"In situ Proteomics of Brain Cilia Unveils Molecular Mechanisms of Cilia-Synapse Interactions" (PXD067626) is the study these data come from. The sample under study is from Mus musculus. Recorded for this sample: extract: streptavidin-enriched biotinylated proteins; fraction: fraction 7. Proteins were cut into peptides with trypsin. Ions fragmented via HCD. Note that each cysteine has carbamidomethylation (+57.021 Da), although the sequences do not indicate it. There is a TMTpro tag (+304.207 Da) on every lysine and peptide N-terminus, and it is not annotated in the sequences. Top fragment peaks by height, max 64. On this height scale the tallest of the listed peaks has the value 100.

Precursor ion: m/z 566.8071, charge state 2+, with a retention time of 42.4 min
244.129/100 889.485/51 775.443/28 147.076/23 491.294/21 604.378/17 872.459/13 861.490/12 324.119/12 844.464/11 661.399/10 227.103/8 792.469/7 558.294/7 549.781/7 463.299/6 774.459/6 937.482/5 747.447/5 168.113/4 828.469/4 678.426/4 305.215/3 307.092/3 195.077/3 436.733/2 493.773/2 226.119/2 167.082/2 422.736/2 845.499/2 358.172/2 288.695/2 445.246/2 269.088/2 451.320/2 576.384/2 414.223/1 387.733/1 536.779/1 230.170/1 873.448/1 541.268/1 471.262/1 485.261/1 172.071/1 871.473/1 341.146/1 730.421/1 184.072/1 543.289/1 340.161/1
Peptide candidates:
- WLGNNPQ, very strong
Mods: only the fixed ones | Theoretical neutral mass: 1131.5997 Da | Precursor error: -0.1 ppm | Share of listed intensity explained: 76% | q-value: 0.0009 | Protein: Methionine--tRNA ligase, mitochondrial (Mars2, Q499X9) | Species: Mus musculus | Neutral mass: 1131.600 Da | Order taken from the database: none
Ions assigned:
147.076: y_1+
244.129: y_2+
358.172: y_3+
491.294: b_1+
604.378: b_2+
661.399: b_3+
775.443: b_4+
889.485: b_5+
226.119: y_2-H2O+
227.103: y_2-NH3+
340.161: y_3-H2O+
341.146: y_3-NH3+
871.473: b_5-H2O+
872.459: b_5-NH3+
463.299: a_1+
576.384: a_2+
747.447: a_4+
861.490: a_5+
558.294: prec-NH3++
172.071: internal GN
305.215: intact tag